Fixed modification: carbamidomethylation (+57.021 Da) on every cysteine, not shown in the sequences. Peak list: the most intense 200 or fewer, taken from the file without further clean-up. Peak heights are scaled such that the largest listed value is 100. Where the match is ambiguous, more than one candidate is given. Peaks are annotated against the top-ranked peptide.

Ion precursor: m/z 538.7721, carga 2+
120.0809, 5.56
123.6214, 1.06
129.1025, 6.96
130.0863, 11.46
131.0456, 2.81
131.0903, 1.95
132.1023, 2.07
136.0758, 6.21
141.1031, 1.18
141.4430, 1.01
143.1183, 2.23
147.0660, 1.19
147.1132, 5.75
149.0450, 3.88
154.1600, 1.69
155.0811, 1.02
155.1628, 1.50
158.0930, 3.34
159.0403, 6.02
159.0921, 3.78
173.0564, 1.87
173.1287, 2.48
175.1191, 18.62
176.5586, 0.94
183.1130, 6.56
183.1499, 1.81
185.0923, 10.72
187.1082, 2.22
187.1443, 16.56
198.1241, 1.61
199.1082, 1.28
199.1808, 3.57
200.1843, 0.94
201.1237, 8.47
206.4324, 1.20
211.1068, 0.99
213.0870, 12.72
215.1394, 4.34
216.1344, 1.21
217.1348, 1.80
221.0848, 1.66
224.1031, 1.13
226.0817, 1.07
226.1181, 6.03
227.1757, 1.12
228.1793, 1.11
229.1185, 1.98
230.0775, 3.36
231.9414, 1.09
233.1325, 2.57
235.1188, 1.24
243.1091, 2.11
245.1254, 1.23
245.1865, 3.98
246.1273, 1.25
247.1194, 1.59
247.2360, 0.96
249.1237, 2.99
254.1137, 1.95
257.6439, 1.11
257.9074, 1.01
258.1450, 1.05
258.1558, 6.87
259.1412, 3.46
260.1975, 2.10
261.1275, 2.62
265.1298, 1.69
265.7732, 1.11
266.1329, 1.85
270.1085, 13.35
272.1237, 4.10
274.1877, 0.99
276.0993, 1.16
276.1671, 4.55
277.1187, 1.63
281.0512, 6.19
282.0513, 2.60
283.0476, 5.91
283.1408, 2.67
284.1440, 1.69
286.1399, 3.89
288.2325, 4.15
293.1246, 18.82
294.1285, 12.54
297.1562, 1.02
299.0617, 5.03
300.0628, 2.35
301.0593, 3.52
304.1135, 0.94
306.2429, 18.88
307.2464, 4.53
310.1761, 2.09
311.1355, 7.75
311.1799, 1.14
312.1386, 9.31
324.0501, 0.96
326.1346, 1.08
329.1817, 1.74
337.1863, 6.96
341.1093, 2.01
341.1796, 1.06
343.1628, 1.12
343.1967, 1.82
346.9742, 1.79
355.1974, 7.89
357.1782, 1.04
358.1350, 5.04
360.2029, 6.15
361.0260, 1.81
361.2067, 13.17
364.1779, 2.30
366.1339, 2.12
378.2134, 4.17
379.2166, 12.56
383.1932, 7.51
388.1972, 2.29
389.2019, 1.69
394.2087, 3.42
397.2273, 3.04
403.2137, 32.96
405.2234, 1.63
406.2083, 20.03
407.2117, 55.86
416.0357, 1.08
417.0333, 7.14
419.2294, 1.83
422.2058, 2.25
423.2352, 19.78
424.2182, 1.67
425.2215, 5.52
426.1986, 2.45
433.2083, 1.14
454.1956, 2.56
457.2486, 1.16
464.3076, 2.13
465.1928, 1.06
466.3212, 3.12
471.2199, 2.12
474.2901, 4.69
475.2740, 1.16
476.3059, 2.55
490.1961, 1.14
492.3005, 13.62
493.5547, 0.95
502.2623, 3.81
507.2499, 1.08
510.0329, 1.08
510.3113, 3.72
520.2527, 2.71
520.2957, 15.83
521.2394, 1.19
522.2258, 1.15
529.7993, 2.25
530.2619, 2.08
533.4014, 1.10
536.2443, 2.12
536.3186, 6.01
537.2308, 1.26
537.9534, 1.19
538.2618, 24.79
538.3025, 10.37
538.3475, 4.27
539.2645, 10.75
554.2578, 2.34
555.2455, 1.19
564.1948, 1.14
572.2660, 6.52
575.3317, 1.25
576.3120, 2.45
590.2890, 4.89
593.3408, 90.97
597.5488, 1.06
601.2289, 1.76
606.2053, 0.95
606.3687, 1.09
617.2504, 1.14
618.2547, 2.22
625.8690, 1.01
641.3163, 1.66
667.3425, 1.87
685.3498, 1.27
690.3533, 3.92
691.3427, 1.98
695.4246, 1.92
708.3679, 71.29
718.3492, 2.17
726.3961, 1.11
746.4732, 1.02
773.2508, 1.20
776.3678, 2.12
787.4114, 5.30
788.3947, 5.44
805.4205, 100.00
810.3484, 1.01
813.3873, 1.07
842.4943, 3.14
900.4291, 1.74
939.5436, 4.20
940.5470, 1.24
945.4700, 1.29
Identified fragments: y1 +R 175.1191, y2 +T 276.1671, y3 +F 423.2352, y4 +L 536.3186, y5 +G 593.3408, y6 +D 708.3679, y7 +P 805.4205, y7++ 403.2137, b1 +[Carbamyl]-D 159.0403, b2 +L 272.1237, y1-NH3 158.0930, y2-H2O 258.1558, y2-NH3 259.1412, y3-H2O 405.2234, y3-NH3 406.2083, y5-H2O 575.3317, y5-NH3 576.3120, y6-H2O 690.3533, y6-NH3 691.3427, y7-H2O 787.4114, y7-NH3 788.3947, y7-H2O++ 394.2087, b2-H2O 254.1137, a1 131.0456, a3 341.1796, precursor-NH3++ 530.2619, internal DG 173.0564, internal PD-CO 185.0923, internal PD 213.0870, internal FT 249.1237, internal PDG 270.1085, internal DGL 286.1399, internal LPDG 383.1932, internal GLFT 419.2294, internal DGLF 433.2083, F immonium 120.0809
Putative peptide: [Carbamyl]-DLPDGLFTR
Match confidence: near certain, 99%
Alternative assignments: -
Theoretical neutral mass: 1075.5298 Da | Precursor mass error: -0.2 ppm | Matched intensity: 44% | Source protein: Arf-GAP with Rho-GAP domain, ANK repeat and PH domain-containing protein 1 (ARAP1, Q96P48) | Position in protein: 1037-1045 | Protein's organism: Homo sapiens | Measured neutral mass: 1075.530 Da | Stretches of unproven order: none

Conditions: The analysed material came from Homo sapiens. Conditions of this sample: clinical group: histologically normal; time: adult; material: monocytes; extract: basic reversed-phase peptide fractionation; method: basic reversed-phase fractionation, LTQ Orbitrap Elite; fraction: 08. Enzymatic digestion was performed using trypsin. Ion dissociation was performed by HCD.